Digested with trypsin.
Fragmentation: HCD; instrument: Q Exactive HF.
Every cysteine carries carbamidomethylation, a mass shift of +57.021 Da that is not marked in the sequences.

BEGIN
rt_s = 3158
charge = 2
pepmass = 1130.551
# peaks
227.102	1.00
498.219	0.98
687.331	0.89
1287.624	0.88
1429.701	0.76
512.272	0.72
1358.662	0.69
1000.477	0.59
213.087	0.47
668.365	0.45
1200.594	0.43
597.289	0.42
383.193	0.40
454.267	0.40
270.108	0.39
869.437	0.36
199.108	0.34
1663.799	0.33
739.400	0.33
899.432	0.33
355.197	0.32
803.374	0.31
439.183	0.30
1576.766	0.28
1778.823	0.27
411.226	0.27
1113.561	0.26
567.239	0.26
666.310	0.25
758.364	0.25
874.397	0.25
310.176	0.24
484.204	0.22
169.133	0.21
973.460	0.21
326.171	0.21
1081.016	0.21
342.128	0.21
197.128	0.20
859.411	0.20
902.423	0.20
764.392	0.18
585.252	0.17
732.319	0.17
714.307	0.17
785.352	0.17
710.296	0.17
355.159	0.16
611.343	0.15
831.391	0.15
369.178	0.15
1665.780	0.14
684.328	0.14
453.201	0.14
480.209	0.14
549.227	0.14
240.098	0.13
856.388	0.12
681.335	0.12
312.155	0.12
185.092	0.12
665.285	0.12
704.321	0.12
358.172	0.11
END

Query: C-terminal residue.
Lysine, written K.

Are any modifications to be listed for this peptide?
No.

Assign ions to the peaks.
169.133 a2 | 185.092 int(PD-28) | 197.128 b2 | 213.087 int(PD) | 270.108 int(PDG) | 310.176 y2 | 312.155 b3 | 369.178 b4 | 383.193 int(PDGL) | 411.226 y3 | 498.219 int(PDGLD) | 512.272 y4 | 585.252 int(PDGLDS) | 597.289 b6 | 611.343 y5 | 666.310 b7-18 | 668.365 y6 | 739.400 y7 | 831.391 b8 | 899.432 y8 | 902.423 b9 | 973.460 b10 | 1000.477 y9 | 1081.016 y21^2+ | 1113.561 y10 | 1200.594 y11 | 1287.624 y12 | 1358.662 y13 | 1429.701 y14 | 1576.766 y15 | 1663.799 y16 | 1778.823 y17

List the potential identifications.
#1 VPDGLDSFAASSITCAGVTTYK - high

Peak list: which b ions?
b2, b3, b4, b6, b8, b9 and b10.

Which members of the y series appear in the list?
y2, y3, y4, y5, y6, y7, y8, y9, y10, y11, y12, y13, y14, y15, y16, y17 and y21.

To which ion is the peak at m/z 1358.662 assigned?
Peak at m/z 1358.662, assigned y13: the last 13 residues (ASSITCAGVTTYK), charge 1+.